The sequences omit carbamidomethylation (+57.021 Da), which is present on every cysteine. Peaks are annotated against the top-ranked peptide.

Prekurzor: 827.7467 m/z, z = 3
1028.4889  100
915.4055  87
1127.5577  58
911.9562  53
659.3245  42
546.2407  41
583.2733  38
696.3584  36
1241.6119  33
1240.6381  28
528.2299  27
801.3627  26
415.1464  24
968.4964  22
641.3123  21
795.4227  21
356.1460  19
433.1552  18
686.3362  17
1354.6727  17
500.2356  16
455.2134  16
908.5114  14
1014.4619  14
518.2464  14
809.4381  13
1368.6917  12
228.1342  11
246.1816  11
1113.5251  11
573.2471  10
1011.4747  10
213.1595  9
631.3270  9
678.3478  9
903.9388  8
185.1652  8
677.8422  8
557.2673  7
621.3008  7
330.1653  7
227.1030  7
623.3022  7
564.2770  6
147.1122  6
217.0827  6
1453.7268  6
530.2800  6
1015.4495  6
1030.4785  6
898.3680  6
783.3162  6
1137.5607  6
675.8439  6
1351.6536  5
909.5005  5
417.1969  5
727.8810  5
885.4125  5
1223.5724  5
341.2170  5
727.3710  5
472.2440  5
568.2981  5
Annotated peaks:
147.1122 → y1 +K
246.1816 → y2 +V
573.2471 → y5 +N(-nh3)DD
686.3362 → y6 +L
801.3627 → y7 +D
915.4055 → y8 +N
1028.4889 → y9 +L
1127.5577 → y10 +V
564.2770 → y10 2+
1240.6381 → y11 +L
1368.6917 → y12 +Q
911.9562 → y16 2+
968.4964 → y17 2+ +L
217.0827 → b2 +ES
433.1552 → b4 +TD
546.2407 → b5 +I
659.3245 → b6 +L
885.4125 → b8 +PE
1014.4619 → b9 +E
1113.5251 → b10 +V
1354.6727 → b12 +QL
1453.7268 → b13 +V
898.3680 → y8-NH3
1011.4747 → y9-NH3
675.8439 → y12-H2O 2+
415.1464 → b4-H2O
528.2299 → b5-H2O
641.3123 → b6-H2O
1223.5724 → b11-H2O
518.2464 → a5
631.3270 → a6
185.1652 → int(LV-CO)
213.1595 → int(LV)
227.1030 → int(PE)
228.1342 → int(VQ)
330.1653 → int(TDI)
341.2170 → int(VQL)
356.1460 → int(PEE)
417.1969 → int(STDI)
455.2134 → int(PEEV)
583.2733 → int(PEEVQ)
696.3584 → int(PEEVQL)
Candidate: ESTDILPEEVQLVLNDLN(-nh3)DDVK, likely, 70%
Neutral mass: 2480.218 Da

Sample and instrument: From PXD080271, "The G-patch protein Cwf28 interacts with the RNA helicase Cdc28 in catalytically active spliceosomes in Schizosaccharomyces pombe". The sample was taken from Schizosaccharomyces pombe. Conditions of this sample: strain: h- cwf28-TAP::KanMX4; genotype: Cwf28 C-terminally TAP-tagged; material: tandem affinity purification eluate from cells; treatment: bait: Cwf28-TAP; medium: YE + 5S, 32 °C; extract: tandem affinity purification, tryptic digest. Cleavage enzyme: trypsin. Fragmentation by HCD; spectra measured on LTQ Orbitrap Elite.